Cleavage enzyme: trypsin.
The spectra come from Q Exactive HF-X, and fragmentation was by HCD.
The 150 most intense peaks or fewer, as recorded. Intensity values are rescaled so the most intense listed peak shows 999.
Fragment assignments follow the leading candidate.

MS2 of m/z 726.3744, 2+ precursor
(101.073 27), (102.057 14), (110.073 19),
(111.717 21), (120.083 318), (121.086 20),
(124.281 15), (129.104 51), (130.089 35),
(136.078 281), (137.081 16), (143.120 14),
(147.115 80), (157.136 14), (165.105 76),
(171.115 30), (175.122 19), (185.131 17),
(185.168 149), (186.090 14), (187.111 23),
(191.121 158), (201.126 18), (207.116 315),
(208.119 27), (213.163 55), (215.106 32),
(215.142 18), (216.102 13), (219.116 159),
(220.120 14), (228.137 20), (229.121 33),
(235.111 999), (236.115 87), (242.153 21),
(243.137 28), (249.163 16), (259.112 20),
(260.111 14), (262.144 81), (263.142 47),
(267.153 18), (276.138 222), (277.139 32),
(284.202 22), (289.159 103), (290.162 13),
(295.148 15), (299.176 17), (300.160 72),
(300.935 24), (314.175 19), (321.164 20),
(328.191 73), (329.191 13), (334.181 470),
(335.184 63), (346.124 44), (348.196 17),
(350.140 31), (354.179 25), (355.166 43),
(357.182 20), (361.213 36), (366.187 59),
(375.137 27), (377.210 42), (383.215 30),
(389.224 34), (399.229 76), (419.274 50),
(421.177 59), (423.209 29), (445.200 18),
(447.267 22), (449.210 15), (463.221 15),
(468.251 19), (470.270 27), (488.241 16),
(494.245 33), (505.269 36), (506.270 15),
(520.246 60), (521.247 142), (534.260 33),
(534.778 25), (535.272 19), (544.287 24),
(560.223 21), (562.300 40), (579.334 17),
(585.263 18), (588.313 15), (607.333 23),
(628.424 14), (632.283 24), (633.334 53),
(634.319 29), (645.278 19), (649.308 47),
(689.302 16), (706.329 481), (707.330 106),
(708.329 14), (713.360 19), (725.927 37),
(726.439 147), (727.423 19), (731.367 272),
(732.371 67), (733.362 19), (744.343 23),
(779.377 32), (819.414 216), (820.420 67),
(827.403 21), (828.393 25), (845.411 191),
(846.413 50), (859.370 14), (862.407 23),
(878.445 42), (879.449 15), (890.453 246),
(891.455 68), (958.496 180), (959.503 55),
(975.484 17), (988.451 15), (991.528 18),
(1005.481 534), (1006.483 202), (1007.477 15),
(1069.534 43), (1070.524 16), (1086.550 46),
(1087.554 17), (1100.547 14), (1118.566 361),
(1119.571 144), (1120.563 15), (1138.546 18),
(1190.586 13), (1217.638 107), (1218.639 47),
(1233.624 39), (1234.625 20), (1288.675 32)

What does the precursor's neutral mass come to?
Subtract 1.00728 from the m/z and multiply the result by 2: 1450.734 Da.

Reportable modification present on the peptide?
Yes. Modification entry: carbamidomethylation on C10.

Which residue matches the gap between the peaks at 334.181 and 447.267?
The spacing of 113.086 matches leucine or isoleucine (L/I), whose residue mass is 113.084.

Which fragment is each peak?
b2 at 235.11; y9 at 1005.48; y6 at 706.33; b3 at 334.18; y10 at 1118.57; a2 at 207.12; imm Y at 136.08; y8 at 890.45; y7 at 819.41; y9 iso1 at 1006.48; internal VI-CO at 185.17; y10 iso1 at 1119.57; y4 at 521.25; y11 at 1217.64; y6 iso1 at 707.33; b2 iso1 at 236.12; y2 at 262.14; y1 at 147.12; internal AVID at 399.23; internal VID at 328.19; internal IDA at 300.16; y8 iso1 at 891.46; y7 iso1 at 820.42; b3 iso1 at 335.18; internal VI at 213.16; b6 at 633.33; y1-H2O at 129.10; a4 at 419.27; y5 at 649.31; y11 iso1 at 1218.64; internal GQC[Carbamidomethyl] at 346.12; b5 at 562.30; y3 at 361.21; y1-NH3 at 130.09; internal ID at 229.12; internal VD at 215.11; y12 at 1288.68; internal AV at 171.12; imm Q at 101.07; internal C[Carbamidomethyl]VD at 375.14; a2 iso1 at 208.12; b5-H2O at 544.29; y5-NH3 at 632.28; internal VD-CO at 187.11; b4 at 447.27; internal AVI at 284.20; internal AIG at 242.15; internal DAIG at 357.18; internal ID-CO at 201.13; internal IGQ at 299.18; internal AI at 185.13; imm Y iso1 at 137.08; y6-NH3 at 689.30; y9-NH3 at 988.45; y10-H2O at 1100.55; internal GQ at 186.09; internal C[Carbamidomethyl]V at 260.11; internal AI-CO at 157.14; internal AV-CO at 143.12; y6 iso2 at 708.33; internal VID iso1 at 329.19

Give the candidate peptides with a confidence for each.
YAVIDAIGQC[Carbamidomethyl]VDK
Posterior probability: 99%

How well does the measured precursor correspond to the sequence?
Theoretical m/z = 726.3636, thus error = +14.9 ppm.

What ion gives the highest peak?
That peak, m/z 235.111, is b2: the first 2 residues (YA), charge 1+.